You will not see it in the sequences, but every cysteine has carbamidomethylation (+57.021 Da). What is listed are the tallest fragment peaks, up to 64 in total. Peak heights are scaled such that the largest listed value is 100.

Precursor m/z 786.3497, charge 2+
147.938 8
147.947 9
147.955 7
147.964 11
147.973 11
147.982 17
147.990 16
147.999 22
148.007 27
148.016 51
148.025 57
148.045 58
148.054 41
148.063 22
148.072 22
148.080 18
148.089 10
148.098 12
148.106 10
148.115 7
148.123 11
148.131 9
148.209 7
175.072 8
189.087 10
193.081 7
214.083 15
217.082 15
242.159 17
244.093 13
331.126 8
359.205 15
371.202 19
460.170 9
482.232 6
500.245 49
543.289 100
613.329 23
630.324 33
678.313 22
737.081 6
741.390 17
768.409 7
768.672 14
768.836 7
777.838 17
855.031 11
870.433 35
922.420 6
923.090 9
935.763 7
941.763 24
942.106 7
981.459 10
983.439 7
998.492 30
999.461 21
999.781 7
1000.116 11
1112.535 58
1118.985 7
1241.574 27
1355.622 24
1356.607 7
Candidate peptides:
1. SENENQEQIEESK[Label:13C(6)15N(2)] [99%]
Mods: a heavy SILAC label on K13
Error: +0.7 ppm
Matched intensity: 33%
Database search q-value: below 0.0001
Species: Homo sapiens
Order not shown by the fragments: S1-E2, S12-K13
Labelled peaks:
a2: 189.087
b2: 217.082
y2: 242.159
b3: 331.126
y3: 371.202
b4: 460.170
y4-H2O: 482.232
y4: 500.245
y5: 613.329
y11++: 678.313
y6: 741.390
parent-NH3++: 777.838
y7: 870.433
y8-NH3: 981.459
y8: 998.492
y9: 1112.535
y10: 1241.574
y11: 1355.622

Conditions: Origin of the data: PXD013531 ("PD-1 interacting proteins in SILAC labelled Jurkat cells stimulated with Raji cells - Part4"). The sample under study is from Homo sapiens. Recorded for this sample: strain: Jurkat T cells with heavy-labelled Raji B cells; material: PD-1-OST affinity-purified complexes from cell lysate; extract: Strep-Tactin affinity purification. Proteolysis was carried out with trypsin. Run on Orbitrap Fusion Lumos. The peak lists were processed by MaxQuant, which moves fragments of known charge to their 1+ m/z.